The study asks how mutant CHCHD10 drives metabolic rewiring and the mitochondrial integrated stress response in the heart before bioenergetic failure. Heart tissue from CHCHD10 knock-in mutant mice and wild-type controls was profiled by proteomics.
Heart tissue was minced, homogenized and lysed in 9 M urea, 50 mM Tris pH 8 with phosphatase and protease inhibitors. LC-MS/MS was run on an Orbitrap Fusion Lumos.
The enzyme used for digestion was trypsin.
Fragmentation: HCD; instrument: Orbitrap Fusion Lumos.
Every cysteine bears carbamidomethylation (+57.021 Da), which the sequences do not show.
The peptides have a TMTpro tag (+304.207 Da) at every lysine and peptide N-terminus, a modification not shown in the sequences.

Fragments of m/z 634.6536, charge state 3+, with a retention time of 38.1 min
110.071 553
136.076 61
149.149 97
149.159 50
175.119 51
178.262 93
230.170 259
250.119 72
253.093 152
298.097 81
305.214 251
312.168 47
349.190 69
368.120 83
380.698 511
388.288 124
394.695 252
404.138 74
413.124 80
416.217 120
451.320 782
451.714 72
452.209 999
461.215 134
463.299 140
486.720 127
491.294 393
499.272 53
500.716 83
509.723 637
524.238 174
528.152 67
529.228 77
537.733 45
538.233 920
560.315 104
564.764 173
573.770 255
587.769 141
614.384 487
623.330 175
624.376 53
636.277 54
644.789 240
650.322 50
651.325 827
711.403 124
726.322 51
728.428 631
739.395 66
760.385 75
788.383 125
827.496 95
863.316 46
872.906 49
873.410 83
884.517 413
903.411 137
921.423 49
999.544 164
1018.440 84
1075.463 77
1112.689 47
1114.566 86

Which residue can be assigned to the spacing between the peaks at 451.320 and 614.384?
For a gap of 163.064, the match is tyrosine (Y), with residue mass 163.063.

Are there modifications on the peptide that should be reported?
Yes, specifically deamidation on N5.

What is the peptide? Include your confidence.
{"WCHDN(deam)GVNYK": "99%"}

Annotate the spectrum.
452.21 b_4(2+); 538.23 b_6(2+); 651.33 b_2; 451.32 y_1; 509.72 b_5(2+); 728.43 y_3; 110.07 imm. H; 614.38 y_2; 884.52 y_5; 491.29 b_1; 394.70 b_3(2+); 305.21 cleaved tag; 644.79 b_8(2+); 623.33 a_2; 999.54 y_6; 253.09 internal HD; 587.77 b_7(2+); 463.30 a_1; 903.41 b_4; 788.38 b_3; 711.40 y_3-17; 827.50 y_4; 1114.57 y_7; 1018.44 b_5; 500.72 b_5-18(2+); 368.12 internal HDN(deam); 298.10 internal CH; 413.12 internal CHD; 1075.46 b_6; 529.23 b_6-18(2+); 760.39 a_3; 528.15 internal CHDN(deam); 136.08 imm. Y; 636.28 b_8-17(2+); 726.32 b_9(2+)

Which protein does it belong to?
Fibronectin (Fn1, P11276), residues 2340 to 2349.

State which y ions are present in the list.
y1, y2, y3, y4, y5, y6 and y7.